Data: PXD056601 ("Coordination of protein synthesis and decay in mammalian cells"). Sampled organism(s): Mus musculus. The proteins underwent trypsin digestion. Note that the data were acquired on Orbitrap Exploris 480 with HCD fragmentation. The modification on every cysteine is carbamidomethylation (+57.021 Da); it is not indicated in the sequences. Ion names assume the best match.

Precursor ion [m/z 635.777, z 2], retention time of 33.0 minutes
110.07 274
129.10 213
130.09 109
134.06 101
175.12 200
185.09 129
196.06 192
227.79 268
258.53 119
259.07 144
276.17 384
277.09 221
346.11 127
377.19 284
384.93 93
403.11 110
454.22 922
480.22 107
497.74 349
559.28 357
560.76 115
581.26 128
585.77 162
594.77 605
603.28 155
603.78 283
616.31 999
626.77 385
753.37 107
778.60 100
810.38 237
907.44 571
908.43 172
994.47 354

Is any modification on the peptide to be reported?
The answer is yes: oxidation on M2.

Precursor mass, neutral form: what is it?
Taking the proton mass 1.00728 off the m/z and then multiplying by 2 gives 1269.539 Da.

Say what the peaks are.
110.07 = immonium H, 175.12 = y1, 185.09 = internal-SP, 259.07 = b2-H2O, 276.17 = y2, 277.09 = b2, 346.11 = b3-H2O, 377.19 = y7²⁺, 454.22 = y9²⁺, 497.74 = y10²⁺, 559.28 = y5, 603.78 = precursor-CH4SO²⁺, 616.31 = y6, 626.77 = precursor-H2O²⁺, 753.37 = y7, 810.38 = y8, 907.44 = y9, 994.47 = y10

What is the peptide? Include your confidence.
{"EM(ox)SPGHGPGETR": 0.99}

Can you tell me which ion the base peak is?
mz=616.31; ion=y6; description=the last 6 residues (GPGETR), charge 1+

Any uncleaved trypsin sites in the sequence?
Zero missed sites.

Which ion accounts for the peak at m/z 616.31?
m/z 616.31 represents y6, namely the last 6 residues (GPGETR), charge 1+.